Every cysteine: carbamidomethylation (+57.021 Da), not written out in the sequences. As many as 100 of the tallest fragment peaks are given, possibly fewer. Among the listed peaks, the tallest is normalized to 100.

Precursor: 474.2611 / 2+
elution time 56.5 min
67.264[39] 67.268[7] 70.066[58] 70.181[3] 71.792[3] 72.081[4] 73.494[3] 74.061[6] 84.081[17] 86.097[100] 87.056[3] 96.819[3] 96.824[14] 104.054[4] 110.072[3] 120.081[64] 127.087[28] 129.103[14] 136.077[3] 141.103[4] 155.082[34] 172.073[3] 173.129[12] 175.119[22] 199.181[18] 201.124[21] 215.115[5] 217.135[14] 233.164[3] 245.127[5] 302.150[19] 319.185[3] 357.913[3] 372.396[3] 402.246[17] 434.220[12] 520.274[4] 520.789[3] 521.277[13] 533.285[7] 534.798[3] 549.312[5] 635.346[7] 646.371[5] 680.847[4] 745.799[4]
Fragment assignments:
* 70.066 = imm. P
* 72.081 = imm. V
* 86.097 = imm. L/I
* 104.054 = imm. M
* 120.081 = imm. F
* 127.087 = a2
* 155.082 = b2
* 175.119 = y1
* 215.115 = y2-NH3
* 217.135 = PF-CO internal
* 245.127 = PF internal
* 302.150 = b3
* 434.220 = y4
* 533.285 = y5
* 646.371 = y6
Top candidate: GPFLVAMGR, firm
Molecular formula: C43H70N12O10S
Monoisotopic mass: 946.5059 Da
Organism: Homo sapiens
Residues the ladder does not order: G1-P2, A6-G8

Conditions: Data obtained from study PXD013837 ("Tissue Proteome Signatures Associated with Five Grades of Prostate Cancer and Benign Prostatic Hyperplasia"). The analysed material came from Homo sapiens. Sample conditions: material: prostate tissue; clinical group: benign prostatic hyperplasia. Cleaved with trypsin. MS instrument: Q Exactive | fragmentation: HCD.